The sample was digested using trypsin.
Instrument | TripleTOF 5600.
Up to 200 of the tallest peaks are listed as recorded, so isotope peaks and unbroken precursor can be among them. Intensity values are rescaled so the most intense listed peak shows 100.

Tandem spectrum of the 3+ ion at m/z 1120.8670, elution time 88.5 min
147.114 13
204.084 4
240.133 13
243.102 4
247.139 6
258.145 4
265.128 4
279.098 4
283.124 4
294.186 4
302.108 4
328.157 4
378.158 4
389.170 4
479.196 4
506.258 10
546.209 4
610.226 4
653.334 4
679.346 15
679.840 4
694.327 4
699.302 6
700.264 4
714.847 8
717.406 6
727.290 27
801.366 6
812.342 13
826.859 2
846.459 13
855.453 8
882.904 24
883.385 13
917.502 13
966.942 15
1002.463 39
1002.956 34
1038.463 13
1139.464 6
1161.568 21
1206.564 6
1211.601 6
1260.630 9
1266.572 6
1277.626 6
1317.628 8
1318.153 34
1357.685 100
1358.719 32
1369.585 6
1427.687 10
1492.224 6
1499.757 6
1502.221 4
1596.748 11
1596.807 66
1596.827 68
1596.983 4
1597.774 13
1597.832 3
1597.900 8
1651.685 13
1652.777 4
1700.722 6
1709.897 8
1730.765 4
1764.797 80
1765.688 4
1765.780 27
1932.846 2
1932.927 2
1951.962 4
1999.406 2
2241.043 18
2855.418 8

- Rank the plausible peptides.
  - DYVEGYPTEAHM(ox)ELLPAAPVDEAEDGSVLVK 99%

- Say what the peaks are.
  y1 = 147.114; int PAA = 240.133; b2 = 279.098; b5-18 = 546.209; y13^2+ = 679.346; a6 = 699.302; y7 = 717.406; b6 = 727.290; y8 = 846.459; y17^2+ = 855.453; b15^2+ = 882.904; y9 = 917.502; b17^2+ = 966.942; b18^2+ = 1002.463; y11 = 1161.568; y12 = 1260.630; y25^2+ = 1317.628; y13 = 1357.685; y27^2+ = 1427.687; y28^2+ = 1492.224; y15 = 1499.757; y16 = 1596.807; b14 = 1651.685; y17 = 1709.897; b15 = 1764.797; b17 = 1932.846

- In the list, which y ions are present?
  y1, y7, y8, y9, y11, y12, y13, y15, y16, y17, y25, y27 and y28.

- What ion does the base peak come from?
  m/z 1357.685 is y13: the last 13 residues (PVDEAEDGSVLVK), charge 1+.

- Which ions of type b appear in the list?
  b2, b6, b14, b15, b17 and b18.